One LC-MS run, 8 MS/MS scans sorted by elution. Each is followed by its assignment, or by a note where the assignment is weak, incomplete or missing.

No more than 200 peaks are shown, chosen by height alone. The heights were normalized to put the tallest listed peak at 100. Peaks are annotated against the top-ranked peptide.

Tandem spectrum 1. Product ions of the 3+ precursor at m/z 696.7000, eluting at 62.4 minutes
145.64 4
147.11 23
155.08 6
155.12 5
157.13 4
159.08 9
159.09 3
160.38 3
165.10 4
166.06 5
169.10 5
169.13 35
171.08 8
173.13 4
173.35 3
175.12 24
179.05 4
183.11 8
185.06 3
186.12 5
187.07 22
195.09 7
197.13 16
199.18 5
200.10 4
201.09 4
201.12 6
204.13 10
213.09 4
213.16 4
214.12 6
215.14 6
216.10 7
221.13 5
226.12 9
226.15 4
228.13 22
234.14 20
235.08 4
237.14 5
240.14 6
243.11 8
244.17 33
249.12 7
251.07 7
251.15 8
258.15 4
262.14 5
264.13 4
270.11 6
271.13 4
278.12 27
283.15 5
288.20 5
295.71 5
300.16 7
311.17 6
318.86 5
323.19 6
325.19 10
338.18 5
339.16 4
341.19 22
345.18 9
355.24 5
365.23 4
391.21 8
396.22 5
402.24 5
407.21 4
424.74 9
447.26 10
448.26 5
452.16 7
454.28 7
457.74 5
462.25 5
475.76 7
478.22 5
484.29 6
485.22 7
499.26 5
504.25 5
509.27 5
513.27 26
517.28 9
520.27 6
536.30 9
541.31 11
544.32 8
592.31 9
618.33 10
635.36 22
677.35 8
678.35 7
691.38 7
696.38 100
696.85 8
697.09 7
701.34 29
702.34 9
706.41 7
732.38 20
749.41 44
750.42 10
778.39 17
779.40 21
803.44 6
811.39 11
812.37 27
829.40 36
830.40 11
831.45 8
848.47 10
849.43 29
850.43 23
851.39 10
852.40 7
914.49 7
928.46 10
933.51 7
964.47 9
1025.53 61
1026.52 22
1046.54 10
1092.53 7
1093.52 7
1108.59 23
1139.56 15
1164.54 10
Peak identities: 147.11 is y1 | 204.13 is y2 | 341.19 is y3 | 454.28 is y4 | 541.31 is y5 | 701.34 is y6 | 829.40 is y7 | 928.46 is y8 | 1025.53 is y9 | 513.27 is y9^2 | 1139.56 is y10 | 536.30 is b4 | 635.36 is b5 | 749.41 is b6 | 848.47 is b7 | 424.74 is b7^2 | 186.12 is y2-H2O | 811.39 is y7-H2O | 812.37 is y7-NH3 | 504.25 is y9-H2O^2 | 618.33 is b5-NH3 | 732.38 is b6-NH3 | 831.45 is b7-NH3 | 1046.54 is b9-NH3 | 311.17 is int. NPV | 325.19 is int. PVQ | 338.18 is int. SLH | 485.22 is int. PVQC(cam) | 702.34 is y6+i | 750.42 is b6+i | 830.40 is y7+i | 1026.52 is y9+i
Best candidate: RHLQ(deam)VNVTNPVQC(cam)SLHGK, 95%

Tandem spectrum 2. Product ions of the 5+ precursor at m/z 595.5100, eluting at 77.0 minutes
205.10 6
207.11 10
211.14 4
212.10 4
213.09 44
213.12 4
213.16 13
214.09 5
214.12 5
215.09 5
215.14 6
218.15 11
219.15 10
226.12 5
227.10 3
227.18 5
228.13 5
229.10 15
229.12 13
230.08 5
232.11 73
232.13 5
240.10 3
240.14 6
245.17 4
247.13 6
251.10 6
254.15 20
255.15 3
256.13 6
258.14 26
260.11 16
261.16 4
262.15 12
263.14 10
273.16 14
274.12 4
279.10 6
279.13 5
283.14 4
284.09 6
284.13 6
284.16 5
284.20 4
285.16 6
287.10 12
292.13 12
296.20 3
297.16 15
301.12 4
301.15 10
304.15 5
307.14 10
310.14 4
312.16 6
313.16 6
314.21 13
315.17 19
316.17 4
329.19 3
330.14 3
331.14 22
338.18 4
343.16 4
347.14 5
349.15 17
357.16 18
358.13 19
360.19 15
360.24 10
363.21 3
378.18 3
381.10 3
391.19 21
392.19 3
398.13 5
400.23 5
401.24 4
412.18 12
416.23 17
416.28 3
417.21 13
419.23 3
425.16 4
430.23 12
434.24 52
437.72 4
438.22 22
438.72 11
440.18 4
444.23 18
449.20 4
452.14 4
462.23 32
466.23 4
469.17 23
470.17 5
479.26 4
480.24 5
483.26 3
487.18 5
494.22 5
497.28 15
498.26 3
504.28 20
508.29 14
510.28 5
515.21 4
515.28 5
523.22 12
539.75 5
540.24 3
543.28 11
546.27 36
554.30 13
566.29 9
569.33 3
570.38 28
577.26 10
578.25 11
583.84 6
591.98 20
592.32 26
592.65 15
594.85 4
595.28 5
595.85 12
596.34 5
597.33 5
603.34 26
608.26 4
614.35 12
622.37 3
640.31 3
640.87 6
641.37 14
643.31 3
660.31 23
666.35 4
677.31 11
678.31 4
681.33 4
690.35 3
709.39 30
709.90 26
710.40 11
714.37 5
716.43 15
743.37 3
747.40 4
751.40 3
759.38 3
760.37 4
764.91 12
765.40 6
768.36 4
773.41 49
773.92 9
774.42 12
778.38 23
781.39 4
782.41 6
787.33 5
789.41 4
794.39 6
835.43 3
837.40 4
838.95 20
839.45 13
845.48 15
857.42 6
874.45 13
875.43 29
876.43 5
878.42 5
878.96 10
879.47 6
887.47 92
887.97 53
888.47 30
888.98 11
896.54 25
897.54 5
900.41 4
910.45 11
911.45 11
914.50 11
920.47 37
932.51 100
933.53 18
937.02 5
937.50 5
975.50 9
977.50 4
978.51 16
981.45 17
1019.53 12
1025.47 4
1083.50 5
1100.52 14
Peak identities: 360.24 is y3 | 570.38 is y5 | 896.54 is y8 | 583.84 is y10^2 | 640.87 is y11^2 | 709.39 is y12^2 | 838.95 is y14^2 | 887.47 is y15^2 | 591.98 is y15^3 | 314.21 is b3 | 515.28 is b5 | 614.35 is b6 | 1100.52 is b11 | 764.91 is y13-NH3^2 | 878.96 is y15-NH3^2 | 296.20 is b3-H2O | 497.28 is b5-H2O | 498.26 is b5-NH3 | 597.33 is b6-NH3 | 782.41 is b8-H2O | 1083.50 is b11-NH3 | 285.16 is int. NAV | 287.10 is int. GDN | 297.16 is int. LSN-H2O | 301.12 is int. DNA | 301.15 is int. SNV | 315.17 is int. LSN | 343.16 is int. NVE | 357.16 is int. PMQ | 494.22 is int. PMQH | 316.17 is int. LSN+i | 592.32 is y15^3+i | 592.65 is y15^3+2i | 641.37 is y11^2+i | 709.90 is y12^2+i | 710.40 is y12^2+2i | 839.45 is y14^2+i | 887.97 is y15^2+i | 888.47 is y15^2+2i | 888.98 is y15^2+3i | 897.54 is y8+i
Best candidate: SLLSNVEGDNAVPMQHNNRPTQPLKGR picked at isotope +1, 90%

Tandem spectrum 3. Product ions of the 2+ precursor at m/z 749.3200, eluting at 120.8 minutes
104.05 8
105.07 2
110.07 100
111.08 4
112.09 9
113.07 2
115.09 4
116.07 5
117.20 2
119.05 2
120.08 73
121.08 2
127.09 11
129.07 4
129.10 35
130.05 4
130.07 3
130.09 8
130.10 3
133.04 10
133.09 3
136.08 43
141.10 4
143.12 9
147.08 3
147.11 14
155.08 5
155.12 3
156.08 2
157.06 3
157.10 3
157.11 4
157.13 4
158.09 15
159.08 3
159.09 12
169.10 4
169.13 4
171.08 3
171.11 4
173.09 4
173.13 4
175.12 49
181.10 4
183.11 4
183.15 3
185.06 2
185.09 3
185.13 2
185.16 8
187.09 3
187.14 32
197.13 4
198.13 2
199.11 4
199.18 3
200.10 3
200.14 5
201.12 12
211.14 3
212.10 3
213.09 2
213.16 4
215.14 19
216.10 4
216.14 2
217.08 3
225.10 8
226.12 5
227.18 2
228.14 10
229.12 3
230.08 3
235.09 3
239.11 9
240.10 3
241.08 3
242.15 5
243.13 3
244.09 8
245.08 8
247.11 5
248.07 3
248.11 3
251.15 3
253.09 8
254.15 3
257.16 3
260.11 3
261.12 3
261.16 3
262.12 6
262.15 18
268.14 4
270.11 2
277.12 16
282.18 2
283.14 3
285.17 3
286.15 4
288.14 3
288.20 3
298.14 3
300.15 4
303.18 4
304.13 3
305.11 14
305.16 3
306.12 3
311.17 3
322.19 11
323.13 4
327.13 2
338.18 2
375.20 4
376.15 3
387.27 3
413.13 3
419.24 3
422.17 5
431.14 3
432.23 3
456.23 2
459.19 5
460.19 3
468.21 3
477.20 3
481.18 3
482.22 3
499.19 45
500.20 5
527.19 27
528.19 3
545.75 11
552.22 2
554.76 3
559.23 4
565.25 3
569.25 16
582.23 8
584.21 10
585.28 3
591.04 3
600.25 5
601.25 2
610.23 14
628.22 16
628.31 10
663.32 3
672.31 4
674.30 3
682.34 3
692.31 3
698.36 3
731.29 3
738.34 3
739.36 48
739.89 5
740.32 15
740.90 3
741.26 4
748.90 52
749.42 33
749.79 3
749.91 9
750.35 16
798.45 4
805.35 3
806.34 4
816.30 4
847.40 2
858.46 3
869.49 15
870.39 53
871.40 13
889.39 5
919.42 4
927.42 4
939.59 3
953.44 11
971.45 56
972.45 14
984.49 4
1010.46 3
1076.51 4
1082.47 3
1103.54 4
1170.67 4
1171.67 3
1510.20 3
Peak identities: 175.12 is y1 | 322.19 is y2 | 482.22 is y3 | 569.25 is y4 | 682.34 is y5 | 739.36 is y6 | 870.39 is y7 | 971.45 is y8 | 554.76 is y9^2 | 527.19 is b4 | 816.30 is b7 | 157.11 is y1-H2O | 158.09 is y1-NH3 | 305.16 is y2-NH3 | 552.22 is y4-NH3 | 953.44 is y8-H2O | 545.75 is y9-H2O^2 | 610.23 is b5-H2O | 741.26 is b6-H2O | 247.11 is a2 | 499.19 is a4 | 740.32 is parent-H2O^2 | 143.12 is int. GL-CO | 171.11 is int. GL | 173.13 is int. LS-CO | 183.11 is int. LS-H2O | 201.12 is int. LS | 225.10 is int. DH-CO | 239.11 is int. HT | 248.07 is int. SC(cam) | 253.09 is int. DH | 104.05 is imm M | 110.07 is imm H | 112.09 is imm R-NH3 | 120.08 is imm F | 133.04 is imm C(cam) | 136.08 is imm Y | 111.08 is imm H+i | 121.08 is imm F+i | 500.20 is a4+i | 528.19 is b4+i | 871.40 is y7+i | 972.45 is y8+i
Best candidate: (pyro)-QYDHTMGLSC(cam)FR, 99%

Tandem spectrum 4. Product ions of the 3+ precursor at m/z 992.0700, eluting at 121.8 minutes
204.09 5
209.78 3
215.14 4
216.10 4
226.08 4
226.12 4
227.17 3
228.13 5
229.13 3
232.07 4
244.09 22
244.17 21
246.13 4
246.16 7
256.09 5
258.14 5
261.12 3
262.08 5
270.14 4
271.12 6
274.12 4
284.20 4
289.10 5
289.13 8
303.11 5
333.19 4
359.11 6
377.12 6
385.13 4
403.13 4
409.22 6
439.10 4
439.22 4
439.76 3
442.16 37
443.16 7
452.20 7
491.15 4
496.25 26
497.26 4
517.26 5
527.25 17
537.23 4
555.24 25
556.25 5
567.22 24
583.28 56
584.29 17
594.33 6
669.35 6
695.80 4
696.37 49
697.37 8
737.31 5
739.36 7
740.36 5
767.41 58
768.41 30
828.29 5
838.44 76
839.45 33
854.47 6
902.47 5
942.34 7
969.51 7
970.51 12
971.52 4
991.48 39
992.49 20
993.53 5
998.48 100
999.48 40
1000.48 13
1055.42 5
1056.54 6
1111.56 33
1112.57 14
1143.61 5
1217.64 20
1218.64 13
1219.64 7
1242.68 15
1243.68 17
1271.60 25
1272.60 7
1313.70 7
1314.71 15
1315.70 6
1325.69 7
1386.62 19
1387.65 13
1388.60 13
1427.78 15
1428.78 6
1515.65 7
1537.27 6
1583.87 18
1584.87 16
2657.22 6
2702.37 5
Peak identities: 246.16 is y2 | 409.22 is y3 | 496.25 is y4 | 583.28 is y5 | 696.37 is y6 | 767.41 is y7 | 838.44 is y8 | 998.48 is y9 | 1111.56 is y10 | 1271.60 is y11 | 1386.62 is y12 | 1515.65 is y13 | 289.13 is b2 | 452.20 is b3 | 567.22 is b4 | 942.34 is b7 | 229.13 is y2-NH3 | 271.12 is b2-H2O | 216.10 is int. NE-CO | 226.08 is int. NE-H2O | 232.07 is int. C(cam)A | 244.09 is int. NE | 246.13 is int. C(cam)L-CO | 262.08 is int. TC(cam) | 274.12 is int. C(cam)L | 289.10 is int. C(cam)Q | 303.11 is int. C(cam)AA | 377.12 is int. DTC(cam) | 491.15 is int. DTC(cam)N | 497.26 is y4+i | 584.29 is y5+i | 697.37 is y6+i | 768.41 is y7+i | 839.45 is y8+i | 999.48 is y9+i | 1000.48 is y9+2i | 1112.57 is y10+i | 1272.60 is y11+i
Best candidate: C(cam)KYDTC(cam)NC(cam)QNNEDC(cam)LC(cam)AALSSYAR picked at isotope +1, 85% or other, 15%

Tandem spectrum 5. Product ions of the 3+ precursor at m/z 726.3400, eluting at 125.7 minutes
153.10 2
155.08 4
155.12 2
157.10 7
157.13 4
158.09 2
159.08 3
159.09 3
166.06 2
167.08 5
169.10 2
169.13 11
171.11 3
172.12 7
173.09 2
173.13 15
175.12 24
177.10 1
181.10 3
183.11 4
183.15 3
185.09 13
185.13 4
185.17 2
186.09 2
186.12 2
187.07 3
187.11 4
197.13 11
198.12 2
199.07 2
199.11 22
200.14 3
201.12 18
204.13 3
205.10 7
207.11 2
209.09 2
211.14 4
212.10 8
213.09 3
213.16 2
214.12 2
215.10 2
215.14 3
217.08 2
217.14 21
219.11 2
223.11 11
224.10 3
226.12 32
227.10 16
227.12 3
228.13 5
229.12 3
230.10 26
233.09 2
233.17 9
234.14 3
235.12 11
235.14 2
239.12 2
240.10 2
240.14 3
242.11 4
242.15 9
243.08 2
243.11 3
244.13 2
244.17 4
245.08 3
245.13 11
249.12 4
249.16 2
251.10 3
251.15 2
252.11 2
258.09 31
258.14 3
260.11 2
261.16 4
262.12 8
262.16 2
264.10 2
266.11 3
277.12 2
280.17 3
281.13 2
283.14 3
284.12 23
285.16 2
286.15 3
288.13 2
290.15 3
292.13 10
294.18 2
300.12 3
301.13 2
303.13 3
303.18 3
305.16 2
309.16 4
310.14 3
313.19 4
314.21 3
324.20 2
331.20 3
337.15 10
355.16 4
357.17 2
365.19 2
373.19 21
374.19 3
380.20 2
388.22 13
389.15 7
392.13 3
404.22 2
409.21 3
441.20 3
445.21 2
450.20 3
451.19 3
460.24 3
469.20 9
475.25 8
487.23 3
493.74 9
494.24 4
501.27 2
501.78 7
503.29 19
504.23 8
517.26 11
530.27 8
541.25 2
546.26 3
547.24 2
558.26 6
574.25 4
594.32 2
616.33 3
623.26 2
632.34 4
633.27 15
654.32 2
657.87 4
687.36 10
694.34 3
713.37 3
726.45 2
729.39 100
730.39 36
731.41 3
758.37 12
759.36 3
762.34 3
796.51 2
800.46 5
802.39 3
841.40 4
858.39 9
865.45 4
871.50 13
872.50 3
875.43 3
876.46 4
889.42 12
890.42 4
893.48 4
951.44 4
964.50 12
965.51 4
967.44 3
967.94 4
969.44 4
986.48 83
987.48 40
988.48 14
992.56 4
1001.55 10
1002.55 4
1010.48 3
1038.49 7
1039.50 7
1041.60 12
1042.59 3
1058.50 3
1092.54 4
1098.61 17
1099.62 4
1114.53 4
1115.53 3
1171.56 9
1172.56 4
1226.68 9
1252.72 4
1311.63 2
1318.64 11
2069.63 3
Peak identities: 175.12 is y1 | 303.18 is y2 | 503.29 is y4 | 632.34 is y5 | 729.39 is y6 | 889.42 is y7 | 445.21 is y7^2 | 986.48 is y8 | 493.74 is y8^2 | 1114.53 is y10 | 1171.56 is y11 | 1318.64 is y12 | 245.13 is b2 | 373.19 is b3 | 504.23 is b4 | 633.27 is b5 | 858.39 is b7 | 158.09 is y1-NH3 | 286.15 is y2-NH3 | 969.44 is y8-NH3 | 1039.50 is y9-H2O | 217.14 is a2 | 186.09 is int. GGA | 226.12 is int. GAP | 262.12 is int. FGG | 283.14 is int. GGAP | 337.15 is int. EPQ-H2O | 355.16 is int. EPQ | 389.15 is int. QME | 487.23 is int. PQFGG | 558.26 is int. PQFGGA | 227.12 is int. GAP+i | 374.19 is b3+i | 494.24 is y8^2+i | 730.39 is y6+i | 890.42 is y7+i | 987.48 is y8+i | 988.48 is y8+2i | 1115.53 is y10+i | 1172.56 is y11+i
Best candidate: MIQMEPQFGGAPC(cam)PETVQR picked at isotope +1, 90%

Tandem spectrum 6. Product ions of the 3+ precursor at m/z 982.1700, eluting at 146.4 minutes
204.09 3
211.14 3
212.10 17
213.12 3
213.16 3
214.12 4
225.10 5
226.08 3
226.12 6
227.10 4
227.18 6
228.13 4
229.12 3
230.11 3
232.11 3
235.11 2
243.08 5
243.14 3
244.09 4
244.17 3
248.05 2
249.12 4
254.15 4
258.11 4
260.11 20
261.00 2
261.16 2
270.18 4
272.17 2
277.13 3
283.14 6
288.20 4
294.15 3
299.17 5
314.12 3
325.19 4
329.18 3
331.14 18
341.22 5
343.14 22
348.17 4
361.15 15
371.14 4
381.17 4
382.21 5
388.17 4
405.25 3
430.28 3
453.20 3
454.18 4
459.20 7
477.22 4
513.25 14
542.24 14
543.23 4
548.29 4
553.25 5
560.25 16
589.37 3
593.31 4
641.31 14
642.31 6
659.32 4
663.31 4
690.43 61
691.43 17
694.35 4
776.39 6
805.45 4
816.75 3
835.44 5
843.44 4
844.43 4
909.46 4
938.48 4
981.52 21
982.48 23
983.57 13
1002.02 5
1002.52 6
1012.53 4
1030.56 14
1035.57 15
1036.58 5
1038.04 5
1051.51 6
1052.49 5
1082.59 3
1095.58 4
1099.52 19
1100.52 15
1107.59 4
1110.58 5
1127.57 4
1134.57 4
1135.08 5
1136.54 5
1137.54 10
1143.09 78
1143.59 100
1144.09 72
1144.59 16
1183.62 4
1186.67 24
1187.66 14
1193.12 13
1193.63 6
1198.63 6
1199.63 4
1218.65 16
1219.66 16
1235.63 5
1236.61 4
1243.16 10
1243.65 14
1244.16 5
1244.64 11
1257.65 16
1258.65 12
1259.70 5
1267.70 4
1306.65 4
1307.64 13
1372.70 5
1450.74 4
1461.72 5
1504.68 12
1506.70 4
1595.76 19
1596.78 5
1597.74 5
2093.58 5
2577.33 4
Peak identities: 288.20 is y2 | 430.28 is y4 | 690.43 is y6 | 805.45 is y7 | 1030.56 is y9 | 1186.67 is y10 | 1002.02 is y17^2 | 1143.09 is y20^2 | 1243.16 is y22^2 | 1372.70 is y24^2 | 331.14 is b3 | 459.20 is b4 | 560.25 is b5 | 659.32 is b6 | 1134.57 is y20-NH3^2 | 1183.62 is y21-H2O^2 | 314.12 is b3-NH3 | 542.24 is b5-H2O | 543.23 is b5-NH3 | 641.31 is b6-H2O | 283.14 is int. PNA | 329.18 is int. QTV | 343.14 is int. MQT-H2O | 361.15 is int. MQT | 381.17 is int. GHW | 382.21 is int. VPNA | 388.17 is int. QMQ | 477.22 is int. PNAGH | 642.31 is b6-H2O+i | 691.43 is y6+i | 1002.52 is y17^2+i | 1135.08 is y20-NH3^2+i | 1143.59 is y20^2+i | 1144.09 is y20^2+2i | 1144.59 is y20^2+3i | 1243.65 is y22^2+i | 1244.16 is y22^2+2i
Best candidate: AQMQTVPNAGHWIHADRPQDFIAAIR picked at isotope +1, 90%

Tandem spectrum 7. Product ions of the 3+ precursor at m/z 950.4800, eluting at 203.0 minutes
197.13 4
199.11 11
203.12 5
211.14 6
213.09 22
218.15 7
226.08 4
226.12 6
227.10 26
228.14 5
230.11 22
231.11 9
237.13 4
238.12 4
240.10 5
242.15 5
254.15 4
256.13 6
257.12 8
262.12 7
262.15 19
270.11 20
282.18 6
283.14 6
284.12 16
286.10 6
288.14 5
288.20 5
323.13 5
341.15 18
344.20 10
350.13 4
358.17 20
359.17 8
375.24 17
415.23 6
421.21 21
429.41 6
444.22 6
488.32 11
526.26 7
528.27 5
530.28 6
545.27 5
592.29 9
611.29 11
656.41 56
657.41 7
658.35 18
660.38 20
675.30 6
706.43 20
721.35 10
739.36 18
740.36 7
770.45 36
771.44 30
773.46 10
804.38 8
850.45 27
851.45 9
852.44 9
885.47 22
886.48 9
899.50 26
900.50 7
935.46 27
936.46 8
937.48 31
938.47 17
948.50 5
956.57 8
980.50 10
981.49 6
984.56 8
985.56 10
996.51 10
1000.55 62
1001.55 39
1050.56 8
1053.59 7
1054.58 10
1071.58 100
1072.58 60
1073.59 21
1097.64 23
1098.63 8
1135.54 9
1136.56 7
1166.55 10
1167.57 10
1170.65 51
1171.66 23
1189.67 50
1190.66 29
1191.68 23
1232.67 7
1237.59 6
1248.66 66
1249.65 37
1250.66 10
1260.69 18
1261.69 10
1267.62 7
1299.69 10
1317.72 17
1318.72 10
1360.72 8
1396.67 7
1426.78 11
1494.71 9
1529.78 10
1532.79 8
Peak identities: 262.15 is y2 | 375.24 is y3 | 488.32 is y4 | 656.41 is y6 | 770.45 is y7 | 899.50 is y8 | 1000.55 is y9 | 1071.58 is y10 | 1170.65 is y11 | 1426.78 is y13 | 592.29 is b4 | 935.46 is b7 | 1135.54 is b9 | 1237.59 is b21^2 | 948.50 is y17-H2O^2 | 288.14 is b4-NH3^2 | 804.38 is b6-H2O | 282.18 is int. PAL | 283.14 is int. NPA | 323.13 is int. ENP-H2O | 341.15 is int. ENP | 358.17 is int. TQQ | 545.27 is int. KWET | 657.41 is y6+i | 900.50 is y8+i | 936.46 is b7+i | 1001.55 is y9+i | 1072.58 is y10+i | 1073.59 is y10+2i | 1171.66 is y11+i
Best candidate: YNKWETIEAWTQQVATENPALISR picked at isotope +1, 65% or YNKWETIEAWTQQ(deam)VATENPALISR, 20% or other, 15%

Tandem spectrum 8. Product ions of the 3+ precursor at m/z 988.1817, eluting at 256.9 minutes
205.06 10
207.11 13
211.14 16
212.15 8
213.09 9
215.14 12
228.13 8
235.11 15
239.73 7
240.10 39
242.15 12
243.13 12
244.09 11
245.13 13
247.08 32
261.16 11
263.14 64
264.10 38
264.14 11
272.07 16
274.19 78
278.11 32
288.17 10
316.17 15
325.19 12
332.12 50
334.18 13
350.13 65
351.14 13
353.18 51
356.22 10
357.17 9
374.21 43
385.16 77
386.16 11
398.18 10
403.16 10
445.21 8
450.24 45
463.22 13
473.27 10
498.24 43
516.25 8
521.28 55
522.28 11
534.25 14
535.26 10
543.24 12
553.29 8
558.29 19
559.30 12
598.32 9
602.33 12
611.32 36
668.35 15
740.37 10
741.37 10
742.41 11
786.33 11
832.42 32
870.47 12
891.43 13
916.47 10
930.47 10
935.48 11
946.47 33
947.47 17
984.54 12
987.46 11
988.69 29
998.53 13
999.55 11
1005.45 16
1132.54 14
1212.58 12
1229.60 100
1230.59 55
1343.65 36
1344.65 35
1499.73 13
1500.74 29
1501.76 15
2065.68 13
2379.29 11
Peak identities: 274.19 is y2 | 602.33 is y5 | 832.42 is y7 | 946.47 is y8 | 1132.54 is y9 | 1229.60 is y10 | 1343.65 is y11 | 1499.73 is y13 | 240.10 is b2 | 353.18 is b3 | 450.24 is b4 | 521.28 is b5 | 668.35 is b6 | 1212.58 is y10-NH3 | 741.37 is y13-H2O^2 | 325.19 is a3 | 316.17 is int. PAF | 356.22 is int. LEL | 398.18 is int. NPW | 558.29 is int. PAFLE | 522.28 is b5+i | 559.30 is int. PAFLE+i | 947.47 is y8+i | 1344.65 is y11+i
Best candidate: (pyro)-QQLPAFLELAQQLGVNPWNTENVDVR, 90%

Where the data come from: Organism of origin: Homo sapiens. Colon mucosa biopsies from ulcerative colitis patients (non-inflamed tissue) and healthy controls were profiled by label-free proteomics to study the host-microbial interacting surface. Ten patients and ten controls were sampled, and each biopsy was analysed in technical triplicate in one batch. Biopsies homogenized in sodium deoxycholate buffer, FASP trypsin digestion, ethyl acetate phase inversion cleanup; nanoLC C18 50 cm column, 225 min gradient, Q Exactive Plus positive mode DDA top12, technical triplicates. Conditions of this sample: material: colon mucosa biopsy (sigmoid); clinical group: healthy control; method: nanoLC C18, Q Exactive Plus, positive DDA, label-free. Digestion enzyme: trypsin. Ion dissociation was performed by HCD.